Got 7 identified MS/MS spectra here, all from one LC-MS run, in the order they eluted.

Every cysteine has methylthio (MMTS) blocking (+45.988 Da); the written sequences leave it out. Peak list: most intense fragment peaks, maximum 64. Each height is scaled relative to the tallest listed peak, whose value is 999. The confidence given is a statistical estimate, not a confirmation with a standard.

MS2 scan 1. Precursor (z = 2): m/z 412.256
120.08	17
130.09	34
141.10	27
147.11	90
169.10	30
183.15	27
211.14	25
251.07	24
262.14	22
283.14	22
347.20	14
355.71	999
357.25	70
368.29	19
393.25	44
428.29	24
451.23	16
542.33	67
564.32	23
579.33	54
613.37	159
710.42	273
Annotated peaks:
m/z 355.71: y7++
m/z 710.42: y7+
m/z 613.37: y6+
m/z 147.11: y1+
m/z 542.33: y5+
m/z 130.09: y1-NH3+
m/z 169.10: internal-PA
m/z 183.15: a2+
m/z 141.10: internal-PA-CO
m/z 211.14: b2+
m/z 428.29: y4+
m/z 564.32: b6+
m/z 283.14: internal-PAN
m/z 451.23: internal-PANAP
m/z 347.20: y7-NH3++
Top candidate: IPANAPLK
Assignment confidence: 99%
Bond coverage: 6 of 7; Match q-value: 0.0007; Observed mass: 822.497 Da

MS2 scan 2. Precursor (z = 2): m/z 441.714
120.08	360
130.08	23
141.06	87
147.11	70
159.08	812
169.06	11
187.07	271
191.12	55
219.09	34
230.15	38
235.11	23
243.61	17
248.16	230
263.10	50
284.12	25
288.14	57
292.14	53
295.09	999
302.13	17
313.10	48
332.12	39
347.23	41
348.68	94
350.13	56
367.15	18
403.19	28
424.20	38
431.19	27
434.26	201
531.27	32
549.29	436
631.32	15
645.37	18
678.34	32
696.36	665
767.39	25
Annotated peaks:
m/z 159.08: a2+
m/z 696.36: y6+
m/z 549.29: y5+
m/z 120.08: immonium F
m/z 187.07: b2+
m/z 248.16: y2+
m/z 434.26: y4+
m/z 348.68: y6++
m/z 147.11: y1+
m/z 350.13: internal-FDS
m/z 263.10: internal-FD
m/z 347.23: y3+
m/z 332.12: internal-FDS-H2O
m/z 230.15: y2-H2O+
m/z 678.34: y6-H2O+
m/z 531.27: y5-H2O+
m/z 284.12: internal-DSV-H2O
m/z 767.39: y7+
m/z 235.11: internal-FD-CO
m/z 302.13: internal-DSV
m/z 169.06: b2-H2O+
Top candidate: DAFDSVTK
Assignment confidence: 99%
Bond coverage: 7 of 7; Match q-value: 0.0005; Species: Heligmosomoides polygyrus; Observed mass: 881.413 Da

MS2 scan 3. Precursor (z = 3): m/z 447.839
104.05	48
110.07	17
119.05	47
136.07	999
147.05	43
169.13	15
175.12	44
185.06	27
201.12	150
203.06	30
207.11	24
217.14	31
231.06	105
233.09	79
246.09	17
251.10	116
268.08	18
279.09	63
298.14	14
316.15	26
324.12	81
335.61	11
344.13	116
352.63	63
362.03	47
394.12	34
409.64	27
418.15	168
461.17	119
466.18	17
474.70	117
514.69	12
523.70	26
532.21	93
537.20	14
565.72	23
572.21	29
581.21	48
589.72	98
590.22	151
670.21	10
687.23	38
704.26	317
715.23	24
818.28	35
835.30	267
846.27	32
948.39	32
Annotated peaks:
m/z 136.07: immonium Y
m/z 704.26: y5+
m/z 835.30: y6+
m/z 418.15: y6++
m/z 590.22: y4+
m/z 461.17: y3+
m/z 474.70: y7++
m/z 251.10: a2+
m/z 231.06: internal-DD
m/z 589.72: y9++
m/z 532.21: y8++
m/z 324.12: y2+
m/z 279.09: b2+
m/z 352.63: y5++
m/z 581.21: y9-NH3++
m/z 104.05: immonium M
m/z 175.12: y1+
m/z 687.23: y5-NH3+
m/z 818.28: y6-NH3+
m/z 394.12: b3+
m/z 948.39: y7+
m/z 203.06: internal-DD-CO
m/z 572.21: y4-H2O+
m/z 409.64: y6-NH3++
m/z 523.70: y8-NH3++
m/z 110.07: immonium H
m/z 466.18: y7-NH3++
m/z 246.09: internal-MN
Top candidate: YDDLMNEHCR
Assignment confidence: 99%
Bond coverage: 9 of 9; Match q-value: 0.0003; Species: Heligmosomoides polygyrus; Observed mass: 1340.495 Da

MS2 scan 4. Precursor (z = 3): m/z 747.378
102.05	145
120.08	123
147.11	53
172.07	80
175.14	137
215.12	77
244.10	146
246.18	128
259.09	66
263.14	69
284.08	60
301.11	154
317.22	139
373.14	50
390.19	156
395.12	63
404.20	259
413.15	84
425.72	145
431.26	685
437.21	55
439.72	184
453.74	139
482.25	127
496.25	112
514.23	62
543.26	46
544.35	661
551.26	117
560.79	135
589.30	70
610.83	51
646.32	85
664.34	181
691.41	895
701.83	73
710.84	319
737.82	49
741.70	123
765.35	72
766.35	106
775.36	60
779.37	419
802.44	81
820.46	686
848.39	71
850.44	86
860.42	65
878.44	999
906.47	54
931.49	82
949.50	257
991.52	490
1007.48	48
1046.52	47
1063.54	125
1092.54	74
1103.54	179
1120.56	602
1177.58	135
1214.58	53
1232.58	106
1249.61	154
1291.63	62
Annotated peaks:
m/z 878.44: b8+
m/z 1120.56: b10+
m/z 991.52: b9+
m/z 439.72: y7++
m/z 1103.54: b10-NH3+
m/z 1249.61: y10+
m/z 560.79: y9++
m/z 741.70: precursor-NH3+++
m/z 120.08: immonium F
m/z 1232.58: y10-NH3+
m/z 850.44: a8+
m/z 802.44: y13++
m/z 765.35: b7+
m/z 860.42: b8-H2O+
m/z 1007.48: y8+
Top candidate: TAFTSEQLIELERQFGENK
Assignment confidence: 90%
Bond coverage: 7 of 18; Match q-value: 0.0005; Species: Heligmosomoides polygyrus; Observed mass: 2239.112 Da

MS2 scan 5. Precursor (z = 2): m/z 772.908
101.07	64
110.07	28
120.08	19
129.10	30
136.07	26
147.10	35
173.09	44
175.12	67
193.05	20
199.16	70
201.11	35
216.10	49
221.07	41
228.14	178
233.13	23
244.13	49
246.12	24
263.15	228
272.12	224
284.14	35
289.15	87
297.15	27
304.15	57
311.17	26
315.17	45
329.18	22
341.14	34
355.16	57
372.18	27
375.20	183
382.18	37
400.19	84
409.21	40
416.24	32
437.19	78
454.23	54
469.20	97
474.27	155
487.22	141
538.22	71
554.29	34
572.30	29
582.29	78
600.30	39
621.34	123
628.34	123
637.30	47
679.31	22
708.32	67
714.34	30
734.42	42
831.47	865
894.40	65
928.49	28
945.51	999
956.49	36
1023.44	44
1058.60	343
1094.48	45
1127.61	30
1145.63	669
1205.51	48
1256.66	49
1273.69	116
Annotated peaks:
m/z 945.51: y8+
m/z 831.47: y7+
m/z 1145.63: y10+
m/z 1058.60: y9+
m/z 272.12: b3+
m/z 375.20: y3+
m/z 228.14: internal-VQ
m/z 474.27: y4+
m/z 487.22: b5+
m/z 621.34: y5+
m/z 628.34: y11-H2O++
m/z 1273.69: y11+
m/z 469.20: b5-H2O+
m/z 400.19: b4+
m/z 582.29: b6-H2O+
m/z 175.12: y1+
m/z 101.07: immonium Q
m/z 244.13: a3+
m/z 1256.66: y11-NH3+
m/z 216.10: internal-QS
m/z 315.17: internal-VQS
m/z 734.42: y6+
m/z 600.30: b6+
m/z 416.24: y7++
m/z 714.34: b7+
m/z 1127.61: y10-H2O+
m/z 572.30: a6+
m/z 928.49: y8-NH3+
m/z 297.15: internal-VQS-H2O
m/z 311.17: internal-QSI-H2O
m/z 329.18: internal-QSI
m/z 120.08: immonium F
Top candidate: GDVQSINPLFVAER
Assignment confidence: 99%
Bond coverage: 10 of 13; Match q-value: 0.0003; Species: Heligmosomoides polygyrus; Observed mass: 1543.801 Da
Probable co-eluting peptide: ACTEAEWAVANCGK, 2+, precursor 772.80. Ions: y7+ 708.32, y8+ 894.40, y9+ 1023.44, y10+ 1094.48

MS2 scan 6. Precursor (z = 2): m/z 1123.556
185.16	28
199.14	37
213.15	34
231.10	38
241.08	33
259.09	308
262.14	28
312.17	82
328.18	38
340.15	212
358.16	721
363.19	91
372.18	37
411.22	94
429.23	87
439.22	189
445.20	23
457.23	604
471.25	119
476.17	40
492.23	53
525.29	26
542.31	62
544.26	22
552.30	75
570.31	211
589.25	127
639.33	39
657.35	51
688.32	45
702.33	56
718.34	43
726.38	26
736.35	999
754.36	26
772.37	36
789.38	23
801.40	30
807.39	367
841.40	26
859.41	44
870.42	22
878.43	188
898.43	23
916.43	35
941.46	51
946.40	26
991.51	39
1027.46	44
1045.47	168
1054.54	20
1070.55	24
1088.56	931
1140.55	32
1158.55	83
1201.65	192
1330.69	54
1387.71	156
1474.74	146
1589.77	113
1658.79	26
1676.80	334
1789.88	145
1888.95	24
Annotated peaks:
m/z 736.35: y6+
m/z 1088.56: y10+
m/z 358.16: b3+
m/z 457.23: b4+
m/z 807.39: y7+
m/z 1676.80: y16+
m/z 259.09: b2+
m/z 340.15: b3-H2O+
m/z 570.31: b5+
m/z 1201.65: y11+
m/z 439.22: b4-H2O+
m/z 878.43: y8+
m/z 1045.47: b10+
m/z 1387.71: y13+
m/z 1474.74: y14+
m/z 1789.88: y17+
m/z 1589.77: y15+
m/z 363.19: y3+
m/z 429.23: a4+
m/z 1158.55: b11+
m/z 552.30: b5-H2O+
m/z 1330.69: y12+
m/z 492.23: y4+
m/z 657.35: b6+
m/z 1027.46: b10-H2O+
m/z 859.41: b8+
m/z 718.34: y6-H2O+
m/z 991.51: y9+
m/z 639.33: b6-H2O+
m/z 199.14: internal-VV
m/z 772.37: b7+
m/z 916.43: b9+
m/z 241.08: b2-H2O+
m/z 1140.55: b11-H2O+
m/z 262.14: y2+
m/z 1658.79: y16-H2O+
m/z 754.36: b7-H2O+
m/z 841.40: b8-H2O+
m/z 1888.95: y18+
m/z 1070.55: y10-H2O+
m/z 789.38: y7-H2O+
Top candidate: EEVVISDSGELPLAAPFETDK
Assignment confidence: 99%
Bond coverage: 17 of 20; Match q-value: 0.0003; Species: Heligmosomoides polygyrus; Observed mass: 2245.097 Da

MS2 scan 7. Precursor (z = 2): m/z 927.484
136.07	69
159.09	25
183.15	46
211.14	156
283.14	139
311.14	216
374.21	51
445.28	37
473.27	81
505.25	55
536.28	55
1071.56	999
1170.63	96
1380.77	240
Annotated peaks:
m/z 1071.56: y9+
m/z 1380.77: y12+
m/z 311.14: b2+
m/z 211.14: internal-PL
m/z 283.14: a2+
m/z 1170.63: y10+
m/z 136.07: immonium Y
m/z 536.28: y9++
m/z 505.25: y4+
m/z 374.21: internal-YPL
m/z 183.15: internal-PL-CO
Top candidate: YFYPLVPQLIDAMQR
Assignment confidence: 90%
Bond coverage: 5 of 14; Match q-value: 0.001; Species: Heligmosomoides polygyrus; Observed mass: 1852.953 Da

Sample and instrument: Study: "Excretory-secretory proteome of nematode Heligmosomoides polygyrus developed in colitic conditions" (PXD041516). The sample was obtained from Heligmosomoides polygyrus bakeri. The study compares the excretory-secretory proteins of Heligmosomoides polygyrus bakeri fourth-stage larvae, males and females, that developed in mice with dextran sulphate sodium-induced colitis or in untreated control mice. Larvae were collected six days after infection, cultured by sex, and their secreted proteins identified by LC-MS/MS. Sample conditions: material: excretory-secretory products; time: L4 stage (6 days post infection). Proteolytic enzyme: trypsin. Tandem mass spectra were obtained on LTQ Orbitrap Elite.